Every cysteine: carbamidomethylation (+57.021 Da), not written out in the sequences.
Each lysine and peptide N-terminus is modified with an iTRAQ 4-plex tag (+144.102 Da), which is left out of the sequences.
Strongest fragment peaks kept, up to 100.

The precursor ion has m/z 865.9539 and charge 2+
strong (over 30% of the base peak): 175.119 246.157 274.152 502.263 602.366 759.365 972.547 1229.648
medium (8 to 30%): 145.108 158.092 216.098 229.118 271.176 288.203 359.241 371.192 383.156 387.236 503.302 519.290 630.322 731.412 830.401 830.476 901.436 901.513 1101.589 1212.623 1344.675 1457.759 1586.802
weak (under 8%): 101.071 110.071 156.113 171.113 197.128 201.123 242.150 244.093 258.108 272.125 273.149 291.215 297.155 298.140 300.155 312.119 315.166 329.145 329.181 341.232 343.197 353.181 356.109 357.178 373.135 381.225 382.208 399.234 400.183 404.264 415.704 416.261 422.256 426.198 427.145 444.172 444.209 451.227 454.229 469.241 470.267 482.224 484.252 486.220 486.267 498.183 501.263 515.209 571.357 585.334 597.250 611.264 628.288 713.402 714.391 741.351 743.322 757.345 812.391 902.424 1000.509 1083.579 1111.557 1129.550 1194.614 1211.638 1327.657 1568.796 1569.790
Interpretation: EIDQEAAVEVSQLR
Conf.: very high, 99%
Precursor mass error: -2.1 ppm
Bond coverage: 12 of 13
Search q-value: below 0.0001
From protein: Cytochrome b-c1 complex subunit Rieske, mitochondrial (Uqcrfs1, Q9CR68)
Residues: 183-196
Organism: Mus musculus
Stretches of unproven order: V10-S11
Explained peaks:
  101.071 imm. Q
  145.108 intact tag
  158.092 y1-NH3
  171.113 internal AV
  175.119 y1
  201.123 internal ID-CO
  216.098 internal SQ
  229.118 internal ID
  242.150 internal QL
  244.093 internal DQ
  246.157 a1
  258.108 internal QE
  271.176 y2-NH3
  272.125 internal EAA
  274.152 b1
  288.203 y2
  297.155 internal VSQ-H2O
  300.155 internal AVE
  315.166 internal VSQ
  329.145 internal QEA
  329.181 internal SQL
  357.178 internal IDQ
  359.241 a2
  371.192 internal EAAV
  373.135 internal DQE
  387.236 b2
  399.234 y3-NH3
  400.183 internal QEAA
  416.261 y3
  444.172 internal DQEA
  444.209 internal EVSQ
  484.252 b3-H2O
  486.220 internal IDQE
  486.267 y4-NH3
  502.263 b3
  585.334 y5-NH3
  602.366 y5
  630.322 b4
  731.412 y6
  741.351 b5-H2O
  759.365 b5
  812.391 b6-H2O
  830.401 b6
  830.476 y7
  901.436 b7
  901.513 y8
  972.547 y9
  1000.509 b8
  1083.579 y10-H2O
  1101.589 y10
  1129.550 b9
  1211.638 y11-H2O
  1212.623 y11-NH3
  1229.648 y11
  1327.657 y12-NH3
  1344.675 y12
  1457.759 y13

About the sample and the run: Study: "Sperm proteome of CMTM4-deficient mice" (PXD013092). The sample is from Mus musculus. Recorded for this sample: material: sperm; itraq mix: Cmtm4 knockout and wild type. Protein digestion was performed with trypsin. Run on Q Exactive.